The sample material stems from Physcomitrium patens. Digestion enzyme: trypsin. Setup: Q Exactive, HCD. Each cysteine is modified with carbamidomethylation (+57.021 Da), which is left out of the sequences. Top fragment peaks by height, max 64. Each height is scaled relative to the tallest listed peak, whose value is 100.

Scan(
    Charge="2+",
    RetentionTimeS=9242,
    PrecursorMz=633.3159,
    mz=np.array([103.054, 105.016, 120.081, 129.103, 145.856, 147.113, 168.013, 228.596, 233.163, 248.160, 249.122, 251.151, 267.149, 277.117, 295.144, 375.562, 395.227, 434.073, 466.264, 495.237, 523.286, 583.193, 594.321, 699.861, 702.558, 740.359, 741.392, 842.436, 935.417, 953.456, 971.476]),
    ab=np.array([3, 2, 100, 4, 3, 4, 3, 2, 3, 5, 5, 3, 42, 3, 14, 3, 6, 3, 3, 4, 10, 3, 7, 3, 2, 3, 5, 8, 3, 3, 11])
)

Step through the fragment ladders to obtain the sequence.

Neutral mass 1264.617 Da (precursor m/z 633.3159, 2+).

Take water plus a proton (19.018) as the start and read the y series from the C-terminus:
y1 147.113: +128.095 = K
y2 248.160: +101.047 = T
y3 395.227: +147.067 = F
y4 466.264: +71.037 = A
y5 523.286: +57.022 = G
y6 594.321: +71.035 = A
y7 741.392: +147.071 = F
y8 842.436: +101.044 = T
y9 971.476: +129.040 = E
Mass difference, last y ion to MH+: 294.15 = a gap consistent with F + F

That gives (294.15 Da)ETFAGAFTK; these steps do not settle the rest.

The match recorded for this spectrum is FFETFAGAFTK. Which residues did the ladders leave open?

The gap of 294.15 is FF, calculated 294.137.
Whole peptide: calculated 1264.613 Da, measured 1264.617.

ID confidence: very strong, 99%
What each peak is: F immonium 120.081, y1-H2O 129.103, y1 147.113, y2 248.160, internal-TF 249.122, a2 267.149, internal-FE 277.117, b2 295.144, y3 395.227, y4 466.264, y5 523.286, y6 594.321, y7 741.392, y8 842.436, y9-H2O 953.456, y9 971.476